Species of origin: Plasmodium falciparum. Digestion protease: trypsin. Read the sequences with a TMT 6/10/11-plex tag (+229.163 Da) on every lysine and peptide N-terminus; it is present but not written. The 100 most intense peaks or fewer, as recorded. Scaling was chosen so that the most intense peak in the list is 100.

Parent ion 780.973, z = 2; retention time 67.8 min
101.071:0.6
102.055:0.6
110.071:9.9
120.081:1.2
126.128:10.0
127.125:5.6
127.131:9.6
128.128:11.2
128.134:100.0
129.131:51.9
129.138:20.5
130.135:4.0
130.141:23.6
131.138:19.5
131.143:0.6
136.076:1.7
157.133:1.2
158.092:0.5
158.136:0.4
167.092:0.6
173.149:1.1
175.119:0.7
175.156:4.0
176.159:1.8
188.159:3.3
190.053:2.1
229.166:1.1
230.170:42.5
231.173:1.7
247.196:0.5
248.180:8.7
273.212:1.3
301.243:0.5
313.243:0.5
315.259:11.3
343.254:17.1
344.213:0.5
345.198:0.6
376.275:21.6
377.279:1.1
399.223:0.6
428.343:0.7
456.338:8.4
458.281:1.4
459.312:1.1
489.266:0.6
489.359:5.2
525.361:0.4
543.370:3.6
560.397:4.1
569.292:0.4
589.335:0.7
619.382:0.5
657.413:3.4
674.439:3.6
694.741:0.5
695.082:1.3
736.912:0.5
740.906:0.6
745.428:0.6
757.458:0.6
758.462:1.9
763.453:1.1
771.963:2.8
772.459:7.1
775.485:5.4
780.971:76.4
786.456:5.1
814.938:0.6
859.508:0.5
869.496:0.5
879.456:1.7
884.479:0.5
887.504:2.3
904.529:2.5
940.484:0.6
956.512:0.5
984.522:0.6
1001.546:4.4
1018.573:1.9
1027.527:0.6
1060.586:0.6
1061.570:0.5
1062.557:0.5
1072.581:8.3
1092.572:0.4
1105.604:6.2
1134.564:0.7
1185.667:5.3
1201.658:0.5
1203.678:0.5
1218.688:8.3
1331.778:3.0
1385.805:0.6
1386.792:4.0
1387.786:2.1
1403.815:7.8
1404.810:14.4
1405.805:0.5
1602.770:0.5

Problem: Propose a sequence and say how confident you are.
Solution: ILSNETNAIK
Chance of being right: 99%
Alternatives: none in contention

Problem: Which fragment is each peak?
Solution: y1 (376.275); y2 (489.359); y3 (560.397); y4 (674.439); y5 (775.485); y6 (904.529); y7 (1018.573); y8 (1105.604); y9 (1218.688); b1 (343.254); b2 (456.338); b3 (543.370); b4 (657.413); b5 (786.456); b6 (887.504); b7 (1001.546); b8 (1072.581); b9 (1185.667); y5-NH3 (758.462); y9-NH3 (1201.658); b3-H2O (525.361); b6-H2O (869.496); b7-NH3 (984.522); a1 (315.259); a2 (428.343); a6 (859.508); prec-H2O++ (771.963); prec-NH3++ (772.459); prec++ (780.971); imm E (102.055); intact tag (230.170); reporter (126.128); reporter (127.125); reporter (127.131); reporter (128.128); reporter (128.134); reporter (129.131); reporter (129.138); reporter (130.135); reporter (130.141); reporter (131.138); reporter (131.143); intact tag isotope (231.173); y1 isotope (377.279)

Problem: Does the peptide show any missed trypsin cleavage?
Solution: Zero.

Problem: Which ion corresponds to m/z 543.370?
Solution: Assignment for m/z 543.370: b3, i.e. the first 3 residues (ILS), charge 1+.

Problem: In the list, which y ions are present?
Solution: y1, y2, y3, y4, y5, y6, y7, y8 and y9.

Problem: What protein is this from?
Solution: rRNA (Adenosine-2'-O-)-methyltransferase, putative (PF3D7_1429400, Q8ILH0), residues 741 to 750.